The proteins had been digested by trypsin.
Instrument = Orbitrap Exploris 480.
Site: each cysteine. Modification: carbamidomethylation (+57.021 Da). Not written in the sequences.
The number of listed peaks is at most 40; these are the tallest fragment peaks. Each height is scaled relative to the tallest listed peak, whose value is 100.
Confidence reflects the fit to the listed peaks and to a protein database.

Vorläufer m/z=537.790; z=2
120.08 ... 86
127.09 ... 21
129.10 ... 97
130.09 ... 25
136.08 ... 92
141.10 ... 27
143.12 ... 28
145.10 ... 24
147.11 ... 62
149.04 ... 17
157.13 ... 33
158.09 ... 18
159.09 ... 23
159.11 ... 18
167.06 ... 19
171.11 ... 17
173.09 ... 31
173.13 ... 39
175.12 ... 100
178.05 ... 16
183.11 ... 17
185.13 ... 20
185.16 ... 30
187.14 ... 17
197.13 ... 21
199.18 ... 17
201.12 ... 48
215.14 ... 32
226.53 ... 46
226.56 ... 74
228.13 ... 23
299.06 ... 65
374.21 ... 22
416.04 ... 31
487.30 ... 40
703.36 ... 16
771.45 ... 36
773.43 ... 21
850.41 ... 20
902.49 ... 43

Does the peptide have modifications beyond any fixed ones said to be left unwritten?
No reportable modification.

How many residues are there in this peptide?
10 residues.

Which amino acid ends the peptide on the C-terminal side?
R (arginine).

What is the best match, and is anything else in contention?
ATMGNIIAQR
Probability correct: 99%

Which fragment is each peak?
145.10 a2 | 158.09 y1-17 | 173.09 b2 | 175.12 y1 | 374.21 y3 | 487.30 y4 | 771.45 y7 | 902.49 y8

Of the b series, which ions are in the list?
b2.